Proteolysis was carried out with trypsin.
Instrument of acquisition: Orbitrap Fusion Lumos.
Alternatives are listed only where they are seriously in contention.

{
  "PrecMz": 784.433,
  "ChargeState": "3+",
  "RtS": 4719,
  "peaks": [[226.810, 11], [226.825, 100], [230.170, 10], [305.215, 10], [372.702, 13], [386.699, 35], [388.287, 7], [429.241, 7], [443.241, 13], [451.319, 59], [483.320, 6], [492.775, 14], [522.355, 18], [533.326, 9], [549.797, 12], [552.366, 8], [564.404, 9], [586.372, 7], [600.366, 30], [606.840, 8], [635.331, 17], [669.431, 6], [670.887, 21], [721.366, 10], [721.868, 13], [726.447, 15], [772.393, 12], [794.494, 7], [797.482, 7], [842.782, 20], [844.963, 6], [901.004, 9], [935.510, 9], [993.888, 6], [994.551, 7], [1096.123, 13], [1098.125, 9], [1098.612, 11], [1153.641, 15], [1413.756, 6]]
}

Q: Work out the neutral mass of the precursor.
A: It comes to 2350.277 Da, via (m/z − 1.00728) × 3.

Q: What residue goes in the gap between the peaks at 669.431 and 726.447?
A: The match is glycine (G): gap 57.016, residue mass 57.021.

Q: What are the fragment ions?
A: y(1)+ 451.319, y(2)+ 522.355, y(3)+ 669.431, y(4)+ 726.447, y(5)+ 797.482, b(3)+ 635.331, b(4)+ 772.393, b(4)++ 386.699, b(5)++ 443.241, b(6)++ 492.775, b(7)++ 549.797, b(10)++ 721.366, tag ion 305.215, b(10)++ isotope 721.868

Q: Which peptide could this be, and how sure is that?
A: (+304.21)-SENHIVNIDDLAGFAK(+304.21), 99%

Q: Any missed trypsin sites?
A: Zero missed sites.

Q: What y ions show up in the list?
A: y1, y2, y3, y4 and y5.

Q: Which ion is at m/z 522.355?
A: The ion at m/z 522.355 is y(2)+, corresponding to the last 2 residues (AK), charge 1+.